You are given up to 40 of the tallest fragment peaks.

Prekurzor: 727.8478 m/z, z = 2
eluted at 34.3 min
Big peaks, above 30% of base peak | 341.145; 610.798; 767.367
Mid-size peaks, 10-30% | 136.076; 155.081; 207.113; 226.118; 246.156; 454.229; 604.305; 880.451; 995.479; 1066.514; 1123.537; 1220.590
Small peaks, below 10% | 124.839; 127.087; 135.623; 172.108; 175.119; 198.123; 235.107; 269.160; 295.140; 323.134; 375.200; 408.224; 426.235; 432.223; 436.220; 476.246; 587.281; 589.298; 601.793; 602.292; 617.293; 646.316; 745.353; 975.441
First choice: YAPGADIYQTEAR
How sure: almost certain, 99%
Other candidates: none
Modifications: none; Elemental formula: C64H95N17O22; Share of listed intensity explained: 93%; Cleavages seen: 12 of 12; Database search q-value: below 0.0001; From protein: Membrane protein insertase YidC (yidC, A1B0E4); Residues: 318-330; Precursor neutral mass: 1453.681 Da
Labelled peaks: internal PG-CO (127.087); immonium Y (136.076); internal PG (155.081); y_1 (175.119); a_2 (207.113); internal APG (226.118); b_2 (235.107); y_2 (246.156); internal PGAD (341.145); y_3 (375.200); internal PGADI (454.229); y_4 (476.246); y_5-NH3 (587.281); y_11-H2O++ (601.793); y_11-H2O++ isotope (602.292); y_5 (604.305); y_11++ (610.798); internal PGADIY (617.293); y_12++ (646.316); y_6 (767.367); y_7 (880.451); y_8 (995.479); y_9 (1066.514); y_10 (1123.537); y_11 (1220.590)

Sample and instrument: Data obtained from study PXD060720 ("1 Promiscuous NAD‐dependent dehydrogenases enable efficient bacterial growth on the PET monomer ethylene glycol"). Source organism: Paracoccus denitrificans SD1. Recorded for this sample: material: cells. Digestion was done with trypsin. Instrument used: Orbitrap Exploris 480. Fragmentation used: HCD.